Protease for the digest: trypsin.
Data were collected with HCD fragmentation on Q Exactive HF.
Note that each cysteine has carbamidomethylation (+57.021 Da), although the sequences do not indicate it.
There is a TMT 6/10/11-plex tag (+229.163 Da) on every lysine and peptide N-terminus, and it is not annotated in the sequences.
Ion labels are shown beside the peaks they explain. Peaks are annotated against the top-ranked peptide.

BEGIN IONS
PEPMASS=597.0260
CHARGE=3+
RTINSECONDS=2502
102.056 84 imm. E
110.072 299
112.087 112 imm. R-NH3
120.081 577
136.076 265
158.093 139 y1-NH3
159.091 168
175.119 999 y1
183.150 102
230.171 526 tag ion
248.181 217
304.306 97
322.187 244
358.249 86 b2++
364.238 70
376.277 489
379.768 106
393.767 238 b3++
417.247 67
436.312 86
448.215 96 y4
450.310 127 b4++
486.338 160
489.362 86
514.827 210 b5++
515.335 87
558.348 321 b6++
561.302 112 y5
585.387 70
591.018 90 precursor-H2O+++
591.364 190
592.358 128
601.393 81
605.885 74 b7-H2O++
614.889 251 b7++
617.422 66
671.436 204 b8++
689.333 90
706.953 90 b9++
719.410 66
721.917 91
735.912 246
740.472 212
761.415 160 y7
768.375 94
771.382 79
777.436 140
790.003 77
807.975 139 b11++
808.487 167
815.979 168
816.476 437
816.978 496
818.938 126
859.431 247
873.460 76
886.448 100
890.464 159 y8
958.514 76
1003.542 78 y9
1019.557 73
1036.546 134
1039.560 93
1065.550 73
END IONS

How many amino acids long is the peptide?
It has 12 residues.

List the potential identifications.
KQALESILASDR
Match confidence: 0.99
Not ruled out: nothing close

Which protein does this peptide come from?
Rab3 GTPase-activating protein non-catalytic subunit (Rab3gap2, Q5U1Z0), residues 590 to 601; number of other genes with the same peptide: 1.

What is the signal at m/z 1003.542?
m/z 1003.542 corresponds to y9, i.e. the last 9 residues (LESILASDR), charge 1+.